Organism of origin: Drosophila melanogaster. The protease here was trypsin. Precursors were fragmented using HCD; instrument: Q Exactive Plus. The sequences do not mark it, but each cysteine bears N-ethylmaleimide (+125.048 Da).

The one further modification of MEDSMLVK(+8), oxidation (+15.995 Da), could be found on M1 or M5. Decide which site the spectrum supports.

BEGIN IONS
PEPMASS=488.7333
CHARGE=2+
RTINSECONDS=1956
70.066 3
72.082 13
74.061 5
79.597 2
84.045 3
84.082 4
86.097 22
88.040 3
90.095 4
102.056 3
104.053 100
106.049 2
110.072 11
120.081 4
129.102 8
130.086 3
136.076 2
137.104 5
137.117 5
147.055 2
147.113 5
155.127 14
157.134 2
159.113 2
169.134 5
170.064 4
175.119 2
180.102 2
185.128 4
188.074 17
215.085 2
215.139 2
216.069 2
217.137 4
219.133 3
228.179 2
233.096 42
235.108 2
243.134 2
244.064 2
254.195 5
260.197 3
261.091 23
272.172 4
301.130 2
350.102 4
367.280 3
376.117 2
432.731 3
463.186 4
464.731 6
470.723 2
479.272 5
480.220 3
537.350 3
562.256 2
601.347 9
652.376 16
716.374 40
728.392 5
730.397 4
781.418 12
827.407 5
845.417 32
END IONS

ion(s): b2 at 261.091, y6 at 716.374 and y7 at 845.417 | fits: M5 | does not fit: M1. Result: site M5, MEDSM(ox)LVK(+8).

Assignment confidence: 99%
Ions assigned: 155.13 y1 +K(+8), 254.20 y2 +V, 367.28 y3 +L, 601.35 y5 +SM(ox), 716.37 y6 +D, 845.42 y7 +E, 261.09 b2 +ME, 376.12 b3 +D, 137.12 y1-H2O, 537.35 y5-CH4SO, 652.38 y6-CH4SO, 781.42 y7-CH4SO, 827.41 y7-H2O, 233.10 a2, 480.22 prec-NH3 2+, 350.10 int(DSM(ox)), 463.19 int(DSM(ox)L), 72.08 immonium V, 84.05 immonium E-H2O, 86.10 immonium L/I, 88.04 immonium D, 102.06 immonium E, 104.05 immonium M